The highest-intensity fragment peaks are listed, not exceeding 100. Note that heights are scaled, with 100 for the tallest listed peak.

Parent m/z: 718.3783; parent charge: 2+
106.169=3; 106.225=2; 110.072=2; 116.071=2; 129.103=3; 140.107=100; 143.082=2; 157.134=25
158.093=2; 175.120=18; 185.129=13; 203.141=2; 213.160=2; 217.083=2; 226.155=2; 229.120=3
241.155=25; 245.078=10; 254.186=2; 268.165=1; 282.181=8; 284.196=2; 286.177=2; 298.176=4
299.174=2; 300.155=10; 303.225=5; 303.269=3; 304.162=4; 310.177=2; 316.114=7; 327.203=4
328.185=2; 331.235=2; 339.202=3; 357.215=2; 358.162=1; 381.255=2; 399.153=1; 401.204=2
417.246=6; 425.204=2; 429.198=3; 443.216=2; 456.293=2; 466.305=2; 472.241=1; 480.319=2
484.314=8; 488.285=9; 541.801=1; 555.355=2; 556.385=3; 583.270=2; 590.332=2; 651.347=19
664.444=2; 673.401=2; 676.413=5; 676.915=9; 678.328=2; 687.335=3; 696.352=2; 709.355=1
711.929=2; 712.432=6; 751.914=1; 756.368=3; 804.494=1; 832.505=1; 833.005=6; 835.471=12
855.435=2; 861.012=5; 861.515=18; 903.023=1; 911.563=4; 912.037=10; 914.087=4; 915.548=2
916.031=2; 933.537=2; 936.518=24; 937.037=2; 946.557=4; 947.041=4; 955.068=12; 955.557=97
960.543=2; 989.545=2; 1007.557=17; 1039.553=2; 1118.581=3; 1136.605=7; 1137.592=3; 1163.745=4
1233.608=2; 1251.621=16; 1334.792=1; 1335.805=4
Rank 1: ALDEATK(prop)YALER
Posterior probability: 90%
Competing matches: none found
Mods: propionylation on K7
Calculated mass: 1434.7355 Da
Share of listed intensity explained: 31%
Bond coverage: 10 of 11
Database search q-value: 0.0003
Protein: Medium-chain specific acyl-CoA dehydrogenase, mitochondrial (ACADM, P11310)
Organism: Homo sapiens
Precursor neutral mass: 1434.742 Da
Residues whose order the peaks leave open: A1-L2
Peaks accounted for:
- 175.12: y_1
- 304.16: y_2
- 417.25: y_3
- 488.29: y_4
- 651.35: y_5
- 835.47: y_6
- 936.52: y_7
- 1007.56: y_8
- 1136.61: y_9
- 1251.62: y_10
- 185.13: b_2
- 300.16: b_3
- 429.20: b_4
- 158.09: y_1-NH3
- 989.55: y_8-H2O
- 1118.58: y_9-H2O
- 1233.61: y_10-H2O
- 583.27: b_6-H2O
- 157.13: a_2
- 401.20: a_4
- 316.11: internal-DEA
- 339.20: internal-ATK(prop)-H2O
- 357.22: internal-ATK(prop)
- 358.16: internal-LDE

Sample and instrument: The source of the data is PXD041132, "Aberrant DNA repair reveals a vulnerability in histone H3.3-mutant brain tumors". Species: Homo sapiens. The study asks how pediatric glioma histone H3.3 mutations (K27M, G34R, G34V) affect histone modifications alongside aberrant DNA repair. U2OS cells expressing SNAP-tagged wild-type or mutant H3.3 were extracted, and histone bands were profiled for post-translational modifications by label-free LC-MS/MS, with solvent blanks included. Experimental condition: strain: U2OS; material: cells (histone gel bands from total extract). The protein sample was treated with trypsin for digestion. The instrument was Q Exactive HF, and the fragmentation method was HCD.